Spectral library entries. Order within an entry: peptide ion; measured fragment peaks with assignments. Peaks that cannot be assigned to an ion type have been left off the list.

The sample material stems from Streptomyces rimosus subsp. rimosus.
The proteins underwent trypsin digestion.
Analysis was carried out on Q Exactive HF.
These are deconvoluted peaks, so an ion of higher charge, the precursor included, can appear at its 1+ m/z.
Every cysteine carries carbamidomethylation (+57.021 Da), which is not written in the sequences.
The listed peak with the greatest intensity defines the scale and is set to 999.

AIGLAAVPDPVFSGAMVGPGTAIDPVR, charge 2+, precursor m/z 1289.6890
185.129 32 b2
197.129 36 VP internal
213.087 27 PD internal
242.150 153 b3
256.165 21 LAA internal
313.188 204 GLAA internal
327.239 65 a4
339.203 24 AAVP internal
355.231 122 b4
371.241 532 y3
398.276 59 a5
409.209 44 VPDP internal
426.270 116 b5
469.314 122 a6
486.268 34 y4
497.307 259 b6
556.277 32 PDPVF internal
568.383 77 a7
578.368 36 b7-18
596.378 103 b7
670.391 23 y6
925.511 92 y9
982.533 278 y10
1081.602 94 y11
1212.641 82 y12
1265.679 25 y13-18
1283.677 41 y13
1340.701 107 y14
1427.733 156 y15
1574.800 175 y16
1673.862 22 y17
1770.923 999 y18
1885.946 45 y19
1983.016 826 y20
2082.076 115 y21
2153.104 44 y22
2224.159 26 y23
2578.384 158 precursor
Confidence in the match: firm

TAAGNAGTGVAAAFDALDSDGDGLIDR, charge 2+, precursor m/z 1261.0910
173.092 51 b2
175.119 221 y1
243.110 65 AGN internal
290.146 87 y2
314.146 41 AAGN internal
397.183 45 b5-18
398.167 108 b5-17
403.231 60 y3
415.194 51 b5
468.222 71 b6-18
469.204 121 b6-17
486.232 113 b6
526.227 72 b7-17
573.337 668 y5
627.276 55 b8-17
683.313 64 b9-18
684.303 61 b9-17
701.324 49 b9
745.385 527 y7
782.381 70 b10-18
783.369 91 b10-17
800.389 57 b10
853.419 50 b11-18
860.409 80 y8
924.454 42 b12-18
925.443 38 b12-17
942.466 43 b12
947.444 517 y9
1062.472 296 y10
1175.559 203 y11
1246.593 500 y12
1361.620 354 y13
1508.689 559 y14
1579.725 644 y15
1632.757 44 y16-18
1650.763 660 y16
1703.787 55 y17-18
1721.801 999 y17
1820.868 166 y18
1877.890 483 y19
1978.945 141 y20
2017.967 46 y21-18
2035.973 167 y21
2107.010 48 y22
Confidence in the match: firm

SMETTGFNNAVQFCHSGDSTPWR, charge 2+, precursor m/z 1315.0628
219.080 81 b2
285.156 41 NAV internal
348.122 75 b3
441.227 74 y3-17
449.170 43 b4
458.252 385 y3
532.205 49 b5-18
559.299 100 y4
589.231 59 b6-18
646.332 670 y5
726.317 37 a7
736.301 38 b7-18
754.307 51 b7
761.356 74 y6
818.380 239 y7
905.412 500 y8
965.372 47 b9-17
1036.406 70 b10-17
1042.471 445 y9
1053.433 132 b10
1135.474 54 b11-17
1152.504 58 b11
1185.484 42 y10-17
1197.015 38 y21-18(2+)
1202.503 540 y10
1280.558 38 b12
1349.571 672 y11
1459.619 70 y12-18
1460.610 154 y12-17
1477.628 999 y12
1576.695 582 y13
1647.739 286 y14
1724.713 78 b15
1761.779 376 y15
1858.789 84 y16-17
1875.822 467 y16
1983.803 63 b18
2079.915 261 y18
2162.957 61 y19-18
2180.962 154 y19
2264.988 52 y20-17
2281.998 184 y20
2411.047 84 y21
Confidence in the match: firm